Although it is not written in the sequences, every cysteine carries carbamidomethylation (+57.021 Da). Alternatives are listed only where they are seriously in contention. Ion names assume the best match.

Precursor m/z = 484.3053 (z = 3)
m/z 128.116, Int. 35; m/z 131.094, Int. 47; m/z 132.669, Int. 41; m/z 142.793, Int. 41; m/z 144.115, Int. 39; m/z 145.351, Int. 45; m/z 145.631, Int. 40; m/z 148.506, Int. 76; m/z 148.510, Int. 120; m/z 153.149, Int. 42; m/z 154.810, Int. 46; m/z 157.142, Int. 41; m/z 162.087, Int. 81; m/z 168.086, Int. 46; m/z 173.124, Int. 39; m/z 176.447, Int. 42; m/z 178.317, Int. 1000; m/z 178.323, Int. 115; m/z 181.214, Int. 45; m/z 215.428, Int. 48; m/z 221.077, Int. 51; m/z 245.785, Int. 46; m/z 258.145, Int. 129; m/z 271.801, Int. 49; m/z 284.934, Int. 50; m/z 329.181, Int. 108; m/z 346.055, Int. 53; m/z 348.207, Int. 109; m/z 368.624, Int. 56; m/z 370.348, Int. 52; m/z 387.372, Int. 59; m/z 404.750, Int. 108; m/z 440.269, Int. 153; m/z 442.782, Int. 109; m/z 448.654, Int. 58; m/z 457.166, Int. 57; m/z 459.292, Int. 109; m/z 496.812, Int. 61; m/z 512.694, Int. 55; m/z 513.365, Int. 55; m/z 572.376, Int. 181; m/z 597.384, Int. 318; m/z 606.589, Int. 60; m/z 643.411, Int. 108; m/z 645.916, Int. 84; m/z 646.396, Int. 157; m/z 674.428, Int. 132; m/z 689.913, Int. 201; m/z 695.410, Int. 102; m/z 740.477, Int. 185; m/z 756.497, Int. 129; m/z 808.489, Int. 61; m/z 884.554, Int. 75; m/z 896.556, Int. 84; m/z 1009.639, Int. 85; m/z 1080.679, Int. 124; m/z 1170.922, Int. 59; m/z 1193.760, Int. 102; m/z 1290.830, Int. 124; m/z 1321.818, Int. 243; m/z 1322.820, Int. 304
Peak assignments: 459.292 is y4; 572.376 is y5 +I; 643.411 is y6 +A; 756.497 is y7 +L; 884.554 is y8 +Q; 442.782 is y8²⁺; 1193.760 is y11 +PLV; 597.384 is y11²⁺; 131.094 is z1 +K; 740.477 is z7; 1290.830 is z12; 645.916 is z12²⁺; 674.428 is z13²⁺ +G; 258.145 is b3 +SGL; 695.410 is b7; 808.489 is b8 +L; 162.087 is c2 +SG; 896.556 is c9; 1009.639 is c10 +I; 1080.679 is c11 +A; 1321.818 is c13 +LQ; 1322.820 is c13 isotope
Best hit: SGLPLVQLAIALQK (99%)
Calculated mass: 1449.8919 Da
Mass error: +1.5 ppm
Explained intensity: 45%
Bonds covered: 10 of 13
Precursor neutral mass: 1449.894 Da
Stretches of unproven order: P4-V6, L12-Q13

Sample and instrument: Recorded for this sample: organism: Homo sapiens; method: Orbitrap Fusion Lumos, trypsin digest, EThcD. The protease here was trypsin. Spectra were acquired by EThcD fragmentation.